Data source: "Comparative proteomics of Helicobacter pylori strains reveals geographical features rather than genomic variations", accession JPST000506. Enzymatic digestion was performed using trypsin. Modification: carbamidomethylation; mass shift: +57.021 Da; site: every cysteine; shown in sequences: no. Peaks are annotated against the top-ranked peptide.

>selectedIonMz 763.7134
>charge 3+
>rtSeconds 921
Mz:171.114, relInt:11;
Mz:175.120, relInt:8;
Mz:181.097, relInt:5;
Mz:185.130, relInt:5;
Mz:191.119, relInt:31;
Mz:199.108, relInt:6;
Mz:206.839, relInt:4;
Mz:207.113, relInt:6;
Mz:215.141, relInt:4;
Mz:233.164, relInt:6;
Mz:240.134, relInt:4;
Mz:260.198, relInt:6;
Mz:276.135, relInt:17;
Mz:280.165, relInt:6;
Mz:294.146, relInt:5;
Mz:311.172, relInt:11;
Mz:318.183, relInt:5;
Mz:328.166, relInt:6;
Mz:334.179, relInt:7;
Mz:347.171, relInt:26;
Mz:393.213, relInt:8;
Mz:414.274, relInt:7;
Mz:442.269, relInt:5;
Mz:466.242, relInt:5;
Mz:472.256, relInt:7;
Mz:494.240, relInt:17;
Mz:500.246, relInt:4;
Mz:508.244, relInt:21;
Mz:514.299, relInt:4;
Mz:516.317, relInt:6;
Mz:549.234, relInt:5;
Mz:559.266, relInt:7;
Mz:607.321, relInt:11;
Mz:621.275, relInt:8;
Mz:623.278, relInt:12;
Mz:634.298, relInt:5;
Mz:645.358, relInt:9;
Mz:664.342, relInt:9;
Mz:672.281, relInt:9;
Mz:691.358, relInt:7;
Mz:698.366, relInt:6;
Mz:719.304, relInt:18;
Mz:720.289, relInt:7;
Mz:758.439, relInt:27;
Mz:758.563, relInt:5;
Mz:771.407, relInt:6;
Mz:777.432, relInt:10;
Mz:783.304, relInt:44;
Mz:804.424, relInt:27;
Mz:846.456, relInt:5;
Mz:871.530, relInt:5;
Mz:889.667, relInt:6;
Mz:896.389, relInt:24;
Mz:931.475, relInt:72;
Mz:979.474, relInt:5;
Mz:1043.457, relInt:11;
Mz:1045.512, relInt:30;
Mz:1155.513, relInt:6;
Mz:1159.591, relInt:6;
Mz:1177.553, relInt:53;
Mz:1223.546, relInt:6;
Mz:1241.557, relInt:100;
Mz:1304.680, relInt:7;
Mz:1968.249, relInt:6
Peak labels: 294.146 -> y2, 393.213 -> y3, 508.244 -> y4, 623.278 -> y5, 783.304 -> y6, 896.389 -> y7, 1043.457 -> y8, 1241.557 -> y10, 621.275 -> y10(2+), 347.171 -> b3, 494.240 -> b4, 607.321 -> b5, 664.342 -> b6, 777.432 -> b7, 719.304 -> y6-CH4SO, 1177.553 -> y10-CH4SO, 1223.546 -> y10-H2O, 846.456 -> b8-H2O, 191.119 -> a2, 466.242 -> a4, 171.114 -> internal-LG, 181.097 -> internal-PT-H2O, 185.130 -> internal-AL, 199.108 -> internal-PT, 276.135 -> internal-FQ, 318.183 -> internal-FLG
Ranked matches: {"AFQFLGLSALPTFICN[Deamidated]DVM[Oxidation]K": "99%"}
Modified residues: deamidation on N16 and oxidation on M19 | Precursor mass error: -1.6 ppm | Bond coverage: 13 of 19 | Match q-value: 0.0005 | Neutral mass: 2288.118 Da